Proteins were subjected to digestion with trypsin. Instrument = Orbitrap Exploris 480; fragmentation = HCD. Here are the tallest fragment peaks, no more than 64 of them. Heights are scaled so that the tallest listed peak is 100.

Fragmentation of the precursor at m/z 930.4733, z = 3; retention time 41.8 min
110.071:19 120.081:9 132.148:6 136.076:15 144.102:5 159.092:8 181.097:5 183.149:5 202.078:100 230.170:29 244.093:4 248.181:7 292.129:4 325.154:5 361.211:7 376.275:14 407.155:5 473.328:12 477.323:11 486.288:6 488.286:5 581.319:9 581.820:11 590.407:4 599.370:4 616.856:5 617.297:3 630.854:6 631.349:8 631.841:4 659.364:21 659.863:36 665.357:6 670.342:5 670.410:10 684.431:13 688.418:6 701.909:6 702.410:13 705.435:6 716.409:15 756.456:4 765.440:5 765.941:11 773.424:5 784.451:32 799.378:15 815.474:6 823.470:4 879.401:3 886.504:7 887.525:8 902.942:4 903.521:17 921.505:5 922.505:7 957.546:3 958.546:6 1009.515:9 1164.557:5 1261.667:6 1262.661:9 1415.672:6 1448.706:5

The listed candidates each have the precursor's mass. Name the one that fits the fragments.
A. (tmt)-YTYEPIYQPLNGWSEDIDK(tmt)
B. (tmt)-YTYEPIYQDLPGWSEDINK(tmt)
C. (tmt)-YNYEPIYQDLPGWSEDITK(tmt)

The answer is C, (tmt)-YNYEPIYQDLPGWSEDITK(tmt). Tally of matched b and y ions: 1 for A, 1 for B and 10 for C.

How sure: 0.99
Annotation: 230.17 -> intact tag, 136.08 -> imm(Y), 799.38 -> b4, 376.28 -> y1, 477.32 -> y2, 1009.52 -> b6, 159.09 -> imm(W), 1415.67 -> b9, 1261.67 -> y9, 688.42 -> y4-17, 705.44 -> y4, 921.51 -> y6, 670.34 -> b3, 590.41 -> y3, 879.40 -> b5-17